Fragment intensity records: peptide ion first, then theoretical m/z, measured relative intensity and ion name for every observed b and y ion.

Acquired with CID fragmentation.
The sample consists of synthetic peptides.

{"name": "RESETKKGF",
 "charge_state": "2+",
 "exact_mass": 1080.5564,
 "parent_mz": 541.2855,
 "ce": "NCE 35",
 "msms": [[223.108,20,"y2"],[286.151,30,"b2"],[351.203,260,"y3"],[366.188,10,"b6²⁺"],[373.183,10,"b3"],[430.235,879,"b7²⁺"],[458.746,430,"b8²⁺"],[463.235,70,"y8²⁺"],[479.298,30,"y4"],[502.226,220,"b4"],[580.345,80,"y5"],[603.273,130,"b5"],[731.368,999,"b6"],[796.420,20,"y7"],[859.463,40,"b7"],[925.463,20,"y8"]]}

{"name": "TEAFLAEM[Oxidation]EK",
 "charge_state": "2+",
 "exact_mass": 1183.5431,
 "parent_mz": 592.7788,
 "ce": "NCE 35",
 "msms": [[231.098,420,"b2"],[276.155,30,"y2"],[302.135,350,"b3"],[423.191,160,"y3"],[442.215,10,"y7²⁺"],[449.203,220,"b4"],[477.734,70,"y8²⁺"],[542.255,20,"y9²⁺"],[552.233,420,"y4"],[562.287,320,"b5"],[623.271,999,"y5"],[633.324,140,"b6"],[736.355,749,"y6"],[762.367,60,"b7"],[883.423,450,"y7"],[909.402,30,"b8"],[954.460,869,"y8"],[1038.445,60,"b9"]]}

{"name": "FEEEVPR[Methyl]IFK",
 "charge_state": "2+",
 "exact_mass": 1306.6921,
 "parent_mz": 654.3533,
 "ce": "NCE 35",
 "msms": [[277.118,200,"b2"],[294.181,40,"y2"],[387.255,10,"y6²⁺"],[406.161,100,"b3"],[407.265,30,"y3"],[451.224,20,"b7²⁺"],[451.777,20,"y7²⁺"],[507.766,70,"b8²⁺"],[516.298,320,"y8²⁺"],[535.203,180,"b4"],[577.382,40,"y4"],[580.819,100,"y9²⁺"],[581.301,50,"b9²⁺"],[634.272,100,"b5"],[674.435,999,"y5"],[773.503,290,"y6"],[901.441,30,"b7"],[902.546,230,"y7"],[1014.525,120,"b8"],[1031.588,290,"y8"],[1160.631,20,"y9"],[1161.594,120,"b9"]]}

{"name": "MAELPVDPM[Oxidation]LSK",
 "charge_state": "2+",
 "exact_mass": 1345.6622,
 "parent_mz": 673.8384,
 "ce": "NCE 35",
 "msms": [[203.085,30,"b2"],[332.127,240,"b3"],[445.212,230,"b4"],[451.736,90,"y8²⁺"],[508.278,30,"y9²⁺"],[542.264,20,"b5"],[572.800,30,"y10²⁺"],[591.317,90,"y5"],[608.318,10,"y11²⁺"],[641.333,30,"b6"],[706.344,40,"y6"],[756.360,40,"b7"],[805.412,30,"y7"],[902.465,999,"y8"],[1015.549,70,"y9"],[1144.592,20,"y10"]]}

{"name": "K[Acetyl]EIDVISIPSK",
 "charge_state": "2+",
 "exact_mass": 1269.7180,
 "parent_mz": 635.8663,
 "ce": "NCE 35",
 "msms": [[234.145,50,"y2"],[300.155,200,"b2"],[331.198,999,"y3"],[413.239,190,"b3"],[414.229,20,"b7²⁺"],[444.282,150,"y4"],[528.266,120,"b4"],[531.314,360,"y5"],[627.335,130,"b5"],[644.398,300,"y6"],[740.419,170,"b6"],[743.466,130,"y7"],[827.451,140,"b7"],[858.493,390,"y8"],[940.535,280,"b8"],[971.577,609,"y9"],[1100.620,40,"y10"]]}